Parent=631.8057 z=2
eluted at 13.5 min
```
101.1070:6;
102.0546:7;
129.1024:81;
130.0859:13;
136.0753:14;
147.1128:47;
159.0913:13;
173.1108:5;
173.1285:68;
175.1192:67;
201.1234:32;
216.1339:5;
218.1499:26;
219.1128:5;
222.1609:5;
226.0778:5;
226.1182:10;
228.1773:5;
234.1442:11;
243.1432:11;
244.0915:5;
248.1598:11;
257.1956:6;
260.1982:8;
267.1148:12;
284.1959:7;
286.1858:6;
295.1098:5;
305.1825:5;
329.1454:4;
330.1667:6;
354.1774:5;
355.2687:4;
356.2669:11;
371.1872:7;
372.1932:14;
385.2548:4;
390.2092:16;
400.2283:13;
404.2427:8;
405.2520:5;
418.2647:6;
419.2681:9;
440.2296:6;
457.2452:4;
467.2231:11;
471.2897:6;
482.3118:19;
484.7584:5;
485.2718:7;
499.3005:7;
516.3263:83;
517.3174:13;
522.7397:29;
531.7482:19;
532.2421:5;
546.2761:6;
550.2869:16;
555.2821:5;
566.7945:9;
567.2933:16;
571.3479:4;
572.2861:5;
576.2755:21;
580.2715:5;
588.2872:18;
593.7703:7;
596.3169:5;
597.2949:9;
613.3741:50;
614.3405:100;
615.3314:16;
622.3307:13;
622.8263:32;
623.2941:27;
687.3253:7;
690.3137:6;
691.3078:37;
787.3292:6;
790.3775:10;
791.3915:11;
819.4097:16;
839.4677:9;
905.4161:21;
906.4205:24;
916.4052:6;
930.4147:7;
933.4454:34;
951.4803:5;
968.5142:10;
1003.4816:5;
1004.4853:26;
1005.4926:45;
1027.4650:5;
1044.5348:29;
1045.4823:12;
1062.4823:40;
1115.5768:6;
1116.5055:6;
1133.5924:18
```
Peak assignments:
101.1070  imm. K
102.0546  imm. E
129.1024  y1-H2O
130.0859  y1-NH3
147.1128  y1
159.0913  imm. W
173.1285  a2
201.1234  b2
244.0915  GEG internal
330.1667  b3
390.2092  y3
467.2231  y8++
485.2718  LENK internal
522.7397  y9-H2O++
531.7482  y9++
555.2821  b5-NH3
576.2755  y5
588.2872  y10++
623.2941  p-NH3++
687.3253  b6
691.3078  y6
819.4097  y7
916.4052  y8-NH3
930.4147  b9
933.4454  y8
1062.4823  y9
1116.5055  b10
Likeliest peptide: SLENKDGEGWK
Estimated confidence: high
Modifications: none
Calculated monoisotopic mass: 1261.5939 Da
Precursor error: +2.3 ppm
Cleavages seen: 9 of 10
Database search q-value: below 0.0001
From protein: Dipeptidyl carboxypeptidase (Celly_2846, F0RBL3)
Precursor neutral mass: 1261.597 Da
Residues whose order the peaks leave open: G7-E8
Further peaks fit a co-eluting peptide: YMEDNKPPIR, charge 2, m/z 631.82; its peaks: y1 175.1192, b2 295.1098, y3 385.2548, y4 482.3118, y7 839.4677, y8 968.5142

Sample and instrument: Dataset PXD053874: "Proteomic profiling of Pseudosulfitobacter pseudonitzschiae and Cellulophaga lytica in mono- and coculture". Species listed for the study: Cellulophaga lytica and Pseudosulfitobacter pseudonitzschiae. Conditions of this sample: material: cells from agar colonies; medium: RMAR agar (1.2% agar). Digestion was done with trypsin. Spectra were acquired by HCD fragmentation; the instrument was Orbitrap Exploris 480.